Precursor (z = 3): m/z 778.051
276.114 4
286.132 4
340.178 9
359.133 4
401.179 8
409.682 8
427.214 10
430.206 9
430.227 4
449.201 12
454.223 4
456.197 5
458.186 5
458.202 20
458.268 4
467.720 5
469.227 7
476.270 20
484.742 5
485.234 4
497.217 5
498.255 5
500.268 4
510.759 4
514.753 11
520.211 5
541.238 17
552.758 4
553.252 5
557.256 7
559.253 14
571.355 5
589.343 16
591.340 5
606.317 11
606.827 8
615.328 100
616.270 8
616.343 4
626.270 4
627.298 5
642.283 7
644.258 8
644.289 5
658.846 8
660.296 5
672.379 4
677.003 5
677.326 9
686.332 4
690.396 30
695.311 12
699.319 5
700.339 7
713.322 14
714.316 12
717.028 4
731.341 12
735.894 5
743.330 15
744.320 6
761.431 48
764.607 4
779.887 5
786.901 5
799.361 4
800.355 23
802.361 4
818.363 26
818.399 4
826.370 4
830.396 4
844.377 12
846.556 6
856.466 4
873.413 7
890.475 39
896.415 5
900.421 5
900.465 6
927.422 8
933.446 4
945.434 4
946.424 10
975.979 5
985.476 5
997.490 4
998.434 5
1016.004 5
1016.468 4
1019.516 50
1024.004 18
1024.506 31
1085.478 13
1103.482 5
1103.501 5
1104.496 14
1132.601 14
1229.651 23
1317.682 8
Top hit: GEVPC[Carbamidomethyl]TVTTASPLEEATLSELK (99%)
Modifications: carbamidomethylation on C5; Share of listed intensity explained: 55%; Backbone bonds with an ion: 14 of 21; Residues whose order the peaks leave open: G1-V3, P4-T6, S19-K22
Matched peaks: 286.13 [b(3)], 359.13 [internal PC[Carbamidomethyl]T], 427.21 [internal SPLE], 458.20 [internal VPC[Carbamidomethyl]T], 469.23 [internal PLEE], 476.27 [y(4)], 559.25 [internal PC[Carbamidomethyl]TVT], 589.34 [y(5)], 606.32 [y(11)-H2O 2+], 615.33 [y(11) 2+], 616.27 [a(6)], 644.26 [b(6)], 658.85 [y(12) 2+], 660.30 [internal PC[Carbamidomethyl]TVTT], 672.38 [y(6)-H2O], 690.40 [y(6)], 743.33 [b(7)], 761.43 [y(7)], 786.90 [y(15)-NH3 2+], 826.37 [b(8)-H2O], 844.38 [b(8)], 890.48 [y(8)], 927.42 [b(9)-H2O], 945.43 [b(9)], 1016.47 [b(10)], 1019.52 [y(9)], 1024.00 [y(19) 2+], 1024.51 [y(19) 2+ 13C], 1085.48 [b(11)-H2O], 1103.50 [b(11)], 1132.60 [y(10)], 1229.65 [y(11)]

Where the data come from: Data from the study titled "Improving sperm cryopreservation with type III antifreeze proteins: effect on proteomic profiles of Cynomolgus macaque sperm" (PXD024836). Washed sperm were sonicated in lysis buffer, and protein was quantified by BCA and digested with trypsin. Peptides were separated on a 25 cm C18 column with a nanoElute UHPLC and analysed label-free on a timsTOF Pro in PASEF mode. Sample details: organism: Macaca fascicularis; material: sperm. The digesting enzyme was trypsin. Instrument of acquisition: timsTOF Pro.